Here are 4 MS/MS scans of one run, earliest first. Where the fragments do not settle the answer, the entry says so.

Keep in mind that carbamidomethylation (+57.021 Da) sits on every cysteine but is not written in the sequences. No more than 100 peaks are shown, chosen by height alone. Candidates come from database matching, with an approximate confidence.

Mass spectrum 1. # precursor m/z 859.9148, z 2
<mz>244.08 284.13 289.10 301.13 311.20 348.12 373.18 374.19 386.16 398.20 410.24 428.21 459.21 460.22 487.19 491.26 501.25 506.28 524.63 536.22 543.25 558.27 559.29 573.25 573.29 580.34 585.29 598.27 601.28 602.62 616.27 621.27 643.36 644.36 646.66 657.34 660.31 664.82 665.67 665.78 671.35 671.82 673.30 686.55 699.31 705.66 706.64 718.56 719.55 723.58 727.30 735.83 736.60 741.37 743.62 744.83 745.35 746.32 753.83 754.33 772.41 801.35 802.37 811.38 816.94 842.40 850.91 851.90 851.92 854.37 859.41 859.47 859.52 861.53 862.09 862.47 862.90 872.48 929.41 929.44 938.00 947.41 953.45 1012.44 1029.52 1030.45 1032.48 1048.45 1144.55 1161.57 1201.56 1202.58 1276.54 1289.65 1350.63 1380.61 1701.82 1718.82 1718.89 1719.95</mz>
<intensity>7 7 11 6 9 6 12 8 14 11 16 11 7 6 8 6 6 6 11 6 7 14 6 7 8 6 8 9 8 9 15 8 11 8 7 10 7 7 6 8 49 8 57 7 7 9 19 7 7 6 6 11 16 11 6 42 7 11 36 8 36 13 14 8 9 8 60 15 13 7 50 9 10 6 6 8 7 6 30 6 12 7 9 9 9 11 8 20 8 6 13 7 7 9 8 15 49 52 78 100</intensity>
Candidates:
1. VICQGITGAQGTFHTE (prob. 75%)
Peak labels: 386.16 = y3, 947.41 = y9, 1048.45 = y10, 1161.57 = y11, 753.83 = y14++, 373.18 = b3, 501.25 = b4, 558.27 = b5, 671.35 = b6, 772.41 = b7, 616.27 = y5-H2O, 673.30 = y6-H2O, 801.35 = y7-H2O, 929.41 = y9-H2O, 1030.45 = y10-H2O, 1201.56 = y12-NH3, 601.28 = y12-NH3++, 664.82 = y13-H2O++, 744.83 = y14-H2O++, 643.36 = a6, 850.91 = parent-H2O++, 1718.82 = parent, 754.33 = y14++ 13C

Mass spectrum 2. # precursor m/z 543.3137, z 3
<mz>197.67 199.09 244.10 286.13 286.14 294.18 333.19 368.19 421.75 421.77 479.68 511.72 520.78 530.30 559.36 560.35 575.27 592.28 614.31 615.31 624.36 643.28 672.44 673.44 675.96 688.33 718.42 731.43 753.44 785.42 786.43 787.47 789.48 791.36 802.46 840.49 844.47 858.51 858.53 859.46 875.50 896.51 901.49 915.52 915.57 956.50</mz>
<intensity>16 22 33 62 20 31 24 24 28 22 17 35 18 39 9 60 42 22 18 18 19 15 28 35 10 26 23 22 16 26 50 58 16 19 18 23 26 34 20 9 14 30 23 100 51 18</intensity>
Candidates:
1. APFARGLGADLLIGTR (prob. 90%)
Peak labels: 333.19 = y3, 559.36 = y5, 672.44 = y6, 787.47 = y7, 858.51 = y8, 915.52 = y9, 956.50 = b10, 840.49 = y8-H2O, 718.42 = b15-H2O++

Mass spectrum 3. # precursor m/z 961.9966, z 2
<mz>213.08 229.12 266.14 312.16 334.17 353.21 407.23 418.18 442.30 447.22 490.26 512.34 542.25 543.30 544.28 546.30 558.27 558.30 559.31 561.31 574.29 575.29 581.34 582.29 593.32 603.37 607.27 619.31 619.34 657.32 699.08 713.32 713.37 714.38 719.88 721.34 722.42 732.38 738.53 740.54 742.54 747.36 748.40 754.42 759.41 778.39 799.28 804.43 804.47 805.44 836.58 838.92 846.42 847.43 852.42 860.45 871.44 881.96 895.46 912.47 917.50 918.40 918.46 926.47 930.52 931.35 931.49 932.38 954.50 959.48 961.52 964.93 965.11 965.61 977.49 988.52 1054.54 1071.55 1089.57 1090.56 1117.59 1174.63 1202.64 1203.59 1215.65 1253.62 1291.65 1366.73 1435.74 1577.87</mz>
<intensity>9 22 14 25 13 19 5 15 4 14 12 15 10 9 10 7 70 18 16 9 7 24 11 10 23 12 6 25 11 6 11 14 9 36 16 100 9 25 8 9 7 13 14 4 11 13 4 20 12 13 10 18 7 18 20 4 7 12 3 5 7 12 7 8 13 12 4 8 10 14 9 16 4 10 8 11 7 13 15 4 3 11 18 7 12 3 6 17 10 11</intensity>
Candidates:
1. IEGATFLAQGTLYPDVVE (prob. 80%)
Peak labels: 558.27 = y5, 721.34 = y6, 619.31 = b6, 732.38 = b7, 931.49 = b9, 988.52 = b10, 1089.57 = b11, 1202.64 = b12, 229.12 = y2-H2O, 714.38 = b7-H2O, 1071.55 = b11-H2O, 312.16 = internal PDV

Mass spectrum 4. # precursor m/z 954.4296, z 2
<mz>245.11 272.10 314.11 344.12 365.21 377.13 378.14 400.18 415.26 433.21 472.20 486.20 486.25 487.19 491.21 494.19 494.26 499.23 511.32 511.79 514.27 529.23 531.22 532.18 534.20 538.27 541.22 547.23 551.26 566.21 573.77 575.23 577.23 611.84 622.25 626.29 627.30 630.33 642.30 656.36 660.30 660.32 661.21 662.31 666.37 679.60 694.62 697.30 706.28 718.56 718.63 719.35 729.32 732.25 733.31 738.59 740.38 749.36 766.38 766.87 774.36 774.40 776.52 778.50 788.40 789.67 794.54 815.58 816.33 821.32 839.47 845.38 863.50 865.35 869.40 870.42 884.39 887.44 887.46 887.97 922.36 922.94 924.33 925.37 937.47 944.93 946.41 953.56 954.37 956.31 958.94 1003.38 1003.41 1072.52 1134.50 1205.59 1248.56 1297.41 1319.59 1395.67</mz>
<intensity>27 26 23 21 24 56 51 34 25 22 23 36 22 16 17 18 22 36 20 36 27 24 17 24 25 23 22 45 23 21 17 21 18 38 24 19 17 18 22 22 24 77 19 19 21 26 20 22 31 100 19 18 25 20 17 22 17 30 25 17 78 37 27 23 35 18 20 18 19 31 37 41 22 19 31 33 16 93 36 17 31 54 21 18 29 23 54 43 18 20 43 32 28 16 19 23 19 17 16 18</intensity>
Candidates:
1. ASMPGMMDTVLNLGLNDE (prob. 90%)
Peak labels: 377.13 = y3, 547.23 = y5, 660.32 = y6, 774.36 = y7, 887.44 = y8, 575.23 = b6, 706.28 = b7, 922.36 = b9, 1134.50 = b11, 1248.56 = b12, 472.20 = y4-H2O, 529.23 = y5-H2O, 642.30 = y6-H2O, 870.42 = y8-NH3, 1003.41 = b10-H2O, 400.18 = internal GLND

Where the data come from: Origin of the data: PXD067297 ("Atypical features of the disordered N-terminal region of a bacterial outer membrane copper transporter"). The sample was taken from Caulobacter vibrioides NA1000. Recorded for this sample: strain: NA1000; medium: PYE. Proteins were digested with trypsin. The data come from timsTOF Pro.